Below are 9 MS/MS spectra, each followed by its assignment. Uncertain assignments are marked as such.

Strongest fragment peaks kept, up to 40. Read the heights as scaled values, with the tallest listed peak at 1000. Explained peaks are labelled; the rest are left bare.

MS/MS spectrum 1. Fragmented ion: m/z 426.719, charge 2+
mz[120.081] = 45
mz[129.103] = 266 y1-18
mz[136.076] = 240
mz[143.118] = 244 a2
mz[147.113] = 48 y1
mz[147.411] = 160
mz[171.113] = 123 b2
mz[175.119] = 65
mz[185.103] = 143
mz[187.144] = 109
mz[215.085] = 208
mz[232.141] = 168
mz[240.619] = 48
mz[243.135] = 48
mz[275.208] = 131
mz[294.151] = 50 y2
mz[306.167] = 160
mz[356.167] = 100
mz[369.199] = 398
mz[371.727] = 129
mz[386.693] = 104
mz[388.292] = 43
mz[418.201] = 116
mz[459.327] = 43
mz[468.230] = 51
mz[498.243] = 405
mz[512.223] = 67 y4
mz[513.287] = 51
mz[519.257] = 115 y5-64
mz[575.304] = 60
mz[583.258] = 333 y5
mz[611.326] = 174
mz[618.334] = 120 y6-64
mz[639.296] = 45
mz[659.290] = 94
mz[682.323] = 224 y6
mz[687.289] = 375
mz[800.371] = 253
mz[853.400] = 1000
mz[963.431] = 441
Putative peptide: GLVASMM[Oxidation]K (confidence 75%) or GLVASM[Oxidation]MK (confidence 10%)
Positional isomers that this scan does not fully resolve.
Measured neutral mass: 851.423 Da

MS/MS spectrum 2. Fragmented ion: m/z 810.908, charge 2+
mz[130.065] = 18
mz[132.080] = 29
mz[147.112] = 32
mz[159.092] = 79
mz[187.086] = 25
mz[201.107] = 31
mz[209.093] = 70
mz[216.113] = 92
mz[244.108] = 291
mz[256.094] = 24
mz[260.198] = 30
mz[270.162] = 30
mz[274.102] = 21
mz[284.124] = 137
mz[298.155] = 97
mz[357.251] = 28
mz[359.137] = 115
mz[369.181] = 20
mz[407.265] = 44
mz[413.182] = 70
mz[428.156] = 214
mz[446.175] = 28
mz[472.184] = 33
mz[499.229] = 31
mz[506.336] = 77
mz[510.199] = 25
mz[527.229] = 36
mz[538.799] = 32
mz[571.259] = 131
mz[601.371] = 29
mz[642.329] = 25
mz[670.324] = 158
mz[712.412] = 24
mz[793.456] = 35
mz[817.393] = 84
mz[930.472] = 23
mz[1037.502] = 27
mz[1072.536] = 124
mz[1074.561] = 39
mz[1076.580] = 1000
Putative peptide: unknown
Measured neutral mass: 1619.801 Da

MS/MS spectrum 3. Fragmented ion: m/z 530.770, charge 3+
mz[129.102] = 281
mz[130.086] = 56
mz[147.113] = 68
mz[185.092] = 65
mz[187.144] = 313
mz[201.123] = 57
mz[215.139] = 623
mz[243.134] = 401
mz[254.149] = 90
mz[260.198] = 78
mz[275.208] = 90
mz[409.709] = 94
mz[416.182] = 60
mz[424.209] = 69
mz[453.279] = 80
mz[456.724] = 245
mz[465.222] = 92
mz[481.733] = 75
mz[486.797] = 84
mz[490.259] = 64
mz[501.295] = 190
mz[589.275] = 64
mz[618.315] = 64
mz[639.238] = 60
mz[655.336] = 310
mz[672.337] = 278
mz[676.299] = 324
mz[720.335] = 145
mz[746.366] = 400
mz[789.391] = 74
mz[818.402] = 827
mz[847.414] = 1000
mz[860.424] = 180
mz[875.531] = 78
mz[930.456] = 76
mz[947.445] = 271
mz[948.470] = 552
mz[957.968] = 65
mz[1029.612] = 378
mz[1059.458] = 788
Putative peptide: no confident match
Measured neutral mass: 1589.288 Da

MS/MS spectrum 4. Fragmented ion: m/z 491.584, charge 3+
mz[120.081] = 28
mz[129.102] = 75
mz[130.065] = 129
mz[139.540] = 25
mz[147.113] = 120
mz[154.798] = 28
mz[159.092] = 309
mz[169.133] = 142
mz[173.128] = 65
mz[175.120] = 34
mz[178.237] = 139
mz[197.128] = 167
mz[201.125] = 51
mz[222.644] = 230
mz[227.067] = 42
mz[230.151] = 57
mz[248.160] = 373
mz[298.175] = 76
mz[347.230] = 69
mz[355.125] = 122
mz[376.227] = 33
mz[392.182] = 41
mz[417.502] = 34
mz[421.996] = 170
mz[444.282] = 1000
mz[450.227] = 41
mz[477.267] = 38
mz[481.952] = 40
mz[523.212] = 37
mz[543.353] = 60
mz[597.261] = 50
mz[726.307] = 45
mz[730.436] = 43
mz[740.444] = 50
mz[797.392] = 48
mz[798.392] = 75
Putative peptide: no peptide assigned
Measured neutral mass: 1471.730 Da

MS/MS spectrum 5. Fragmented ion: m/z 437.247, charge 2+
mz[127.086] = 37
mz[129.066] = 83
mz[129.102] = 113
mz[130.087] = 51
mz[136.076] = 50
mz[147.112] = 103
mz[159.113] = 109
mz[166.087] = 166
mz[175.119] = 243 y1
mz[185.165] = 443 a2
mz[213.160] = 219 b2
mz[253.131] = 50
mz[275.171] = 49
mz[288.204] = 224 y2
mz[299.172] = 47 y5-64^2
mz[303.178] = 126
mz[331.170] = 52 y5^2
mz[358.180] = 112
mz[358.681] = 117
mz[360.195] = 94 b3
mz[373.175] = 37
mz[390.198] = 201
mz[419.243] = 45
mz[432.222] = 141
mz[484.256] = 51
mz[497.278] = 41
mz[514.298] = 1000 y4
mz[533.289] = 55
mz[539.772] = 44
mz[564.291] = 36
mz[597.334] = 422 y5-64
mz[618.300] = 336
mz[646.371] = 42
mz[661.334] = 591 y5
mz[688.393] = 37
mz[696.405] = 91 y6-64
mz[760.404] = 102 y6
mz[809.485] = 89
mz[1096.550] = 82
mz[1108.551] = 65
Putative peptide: IVM[Oxidation]PELR (confidence 85%) or another sequence or form (confidence 15%)
Molecular formula: C38H68N10O11S
Calculated monoisotopic mass: 872.4790 Da
Intensity explained: 59%
Measured neutral mass: 872.479 Da

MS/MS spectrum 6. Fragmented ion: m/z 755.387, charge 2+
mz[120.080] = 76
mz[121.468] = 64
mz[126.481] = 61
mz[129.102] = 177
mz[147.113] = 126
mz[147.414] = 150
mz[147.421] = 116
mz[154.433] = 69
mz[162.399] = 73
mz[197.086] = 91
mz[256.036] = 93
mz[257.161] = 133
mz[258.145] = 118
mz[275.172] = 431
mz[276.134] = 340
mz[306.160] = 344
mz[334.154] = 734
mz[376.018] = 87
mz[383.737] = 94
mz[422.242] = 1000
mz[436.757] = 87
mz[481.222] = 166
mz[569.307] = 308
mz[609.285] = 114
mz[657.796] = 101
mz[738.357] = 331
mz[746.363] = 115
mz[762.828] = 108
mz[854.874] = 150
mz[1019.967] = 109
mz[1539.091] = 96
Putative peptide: no peptide assigned
Measured neutral mass: 1508.759 Da

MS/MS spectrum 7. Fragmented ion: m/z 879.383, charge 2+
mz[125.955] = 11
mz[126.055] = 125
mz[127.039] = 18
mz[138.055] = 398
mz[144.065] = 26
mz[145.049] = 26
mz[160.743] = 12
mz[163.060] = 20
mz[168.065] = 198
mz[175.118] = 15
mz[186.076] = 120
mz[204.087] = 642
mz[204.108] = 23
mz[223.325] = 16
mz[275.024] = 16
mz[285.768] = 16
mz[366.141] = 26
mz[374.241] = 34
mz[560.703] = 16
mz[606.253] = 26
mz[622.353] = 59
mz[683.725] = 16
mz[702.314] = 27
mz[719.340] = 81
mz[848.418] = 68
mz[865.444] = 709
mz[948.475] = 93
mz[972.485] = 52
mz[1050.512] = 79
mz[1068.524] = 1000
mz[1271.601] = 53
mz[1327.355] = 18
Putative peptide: no peptide assigned
Measured neutral mass: 1756.751 Da

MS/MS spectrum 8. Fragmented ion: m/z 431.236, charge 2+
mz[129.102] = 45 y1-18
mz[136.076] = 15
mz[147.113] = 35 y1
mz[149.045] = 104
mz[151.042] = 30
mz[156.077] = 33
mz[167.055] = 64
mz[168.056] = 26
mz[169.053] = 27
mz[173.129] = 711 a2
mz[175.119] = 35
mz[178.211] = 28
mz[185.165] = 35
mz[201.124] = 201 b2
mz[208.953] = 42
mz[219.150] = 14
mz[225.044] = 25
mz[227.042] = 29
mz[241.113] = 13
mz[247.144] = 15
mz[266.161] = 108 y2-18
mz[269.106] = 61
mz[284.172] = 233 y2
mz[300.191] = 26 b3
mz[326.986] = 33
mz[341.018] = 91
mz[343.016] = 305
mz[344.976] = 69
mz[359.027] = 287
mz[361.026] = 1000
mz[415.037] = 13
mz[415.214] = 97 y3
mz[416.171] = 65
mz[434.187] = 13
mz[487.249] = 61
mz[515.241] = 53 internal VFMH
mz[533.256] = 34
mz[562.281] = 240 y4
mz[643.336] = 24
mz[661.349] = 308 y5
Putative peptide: SLVFMHK (confidence 85%) or another sequence or form (confidence 15%)
Molecular formula: C40H64N10O9S
Calculated monoisotopic mass: 860.4578 Da
Intensity explained: 44%
Measured neutral mass: 860.457 Da

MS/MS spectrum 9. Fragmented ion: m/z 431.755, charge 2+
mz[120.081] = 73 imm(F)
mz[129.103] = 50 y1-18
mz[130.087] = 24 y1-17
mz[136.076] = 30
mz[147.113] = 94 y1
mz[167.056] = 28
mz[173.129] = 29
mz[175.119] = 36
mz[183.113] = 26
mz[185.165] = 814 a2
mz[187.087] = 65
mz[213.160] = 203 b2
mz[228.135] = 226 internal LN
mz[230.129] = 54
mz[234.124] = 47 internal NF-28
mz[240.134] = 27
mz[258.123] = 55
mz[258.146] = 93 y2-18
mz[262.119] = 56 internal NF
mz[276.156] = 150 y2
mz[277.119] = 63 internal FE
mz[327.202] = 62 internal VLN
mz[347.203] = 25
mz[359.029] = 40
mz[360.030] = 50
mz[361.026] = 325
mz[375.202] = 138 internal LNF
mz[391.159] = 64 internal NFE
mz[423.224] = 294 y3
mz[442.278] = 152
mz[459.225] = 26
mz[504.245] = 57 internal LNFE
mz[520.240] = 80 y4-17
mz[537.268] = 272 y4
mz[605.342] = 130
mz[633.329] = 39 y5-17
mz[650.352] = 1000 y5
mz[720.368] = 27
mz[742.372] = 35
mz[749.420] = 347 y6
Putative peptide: LVLNFEK (confidence 98%)
Molecular formula: C41H67N9O11
Calculated monoisotopic mass: 861.4960 Da
Intensity explained: 79%
Measured neutral mass: 861.495 Da

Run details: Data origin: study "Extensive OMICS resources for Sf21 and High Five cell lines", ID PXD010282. Organisms in this study: Spodoptera frugiperda and Trichoplusia ni. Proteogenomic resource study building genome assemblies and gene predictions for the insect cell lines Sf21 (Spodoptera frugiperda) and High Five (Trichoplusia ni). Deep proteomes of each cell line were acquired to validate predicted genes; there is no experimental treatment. Proteins were subjected to digestion with trypsin. Charge deconvolution was applied to those fragments whose charge was readable.